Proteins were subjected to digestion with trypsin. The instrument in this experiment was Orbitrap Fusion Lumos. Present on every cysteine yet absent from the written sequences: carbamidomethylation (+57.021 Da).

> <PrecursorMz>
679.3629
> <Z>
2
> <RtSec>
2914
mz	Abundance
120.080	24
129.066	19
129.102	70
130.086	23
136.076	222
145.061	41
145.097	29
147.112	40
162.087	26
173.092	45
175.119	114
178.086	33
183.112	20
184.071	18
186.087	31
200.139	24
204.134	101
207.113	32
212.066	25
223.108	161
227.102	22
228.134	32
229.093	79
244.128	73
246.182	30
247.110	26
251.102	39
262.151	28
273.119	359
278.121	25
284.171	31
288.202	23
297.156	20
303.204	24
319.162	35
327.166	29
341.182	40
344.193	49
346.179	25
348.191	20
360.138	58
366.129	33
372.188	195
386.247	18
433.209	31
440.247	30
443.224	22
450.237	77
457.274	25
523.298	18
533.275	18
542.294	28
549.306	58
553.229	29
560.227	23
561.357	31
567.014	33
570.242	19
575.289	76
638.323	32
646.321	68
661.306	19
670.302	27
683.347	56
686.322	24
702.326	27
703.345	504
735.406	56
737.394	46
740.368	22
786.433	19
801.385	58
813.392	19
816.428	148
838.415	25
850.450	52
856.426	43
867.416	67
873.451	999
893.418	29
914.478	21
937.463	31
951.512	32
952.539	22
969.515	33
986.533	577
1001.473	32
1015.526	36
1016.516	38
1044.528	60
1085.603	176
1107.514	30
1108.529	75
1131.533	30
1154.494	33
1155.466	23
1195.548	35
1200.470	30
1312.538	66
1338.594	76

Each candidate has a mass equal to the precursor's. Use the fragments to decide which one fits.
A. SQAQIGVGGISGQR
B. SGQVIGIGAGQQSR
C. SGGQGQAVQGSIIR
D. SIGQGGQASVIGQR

B fits best. The matched b and y ions number 1 for A, 13 for B, 4 for C and 2 for D.

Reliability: firm, 99%
Interpreted peaks: y1 at 175.119, y2 at 262.151, y5 at 575.289, y6 at 646.321, y7 at 703.345, y8 at 816.428, y9 at 873.451, y10 at 986.533, y11 at 1085.603, b2 at 145.061, b3 at 273.119, b4 at 372.188, b6 at 542.294, y7-NH3 at 686.322, y9-NH3 at 856.426, y10-NH3 at 969.515, a4 at 344.193, int. GA at 129.066, int. GQ at 186.087, int. QV-CO at 200.139, int. QV at 228.134
Probable second peptide in the scan: YSGGGSDSVVM(ox)VGK [z=2] - y1 at 147.112, y2 at 204.134, b2 at 251.102, y3 at 303.204, y4 at 450.237, y5 at 549.306, y7 at 735.406, y9 at 937.463, y12 at 1108.529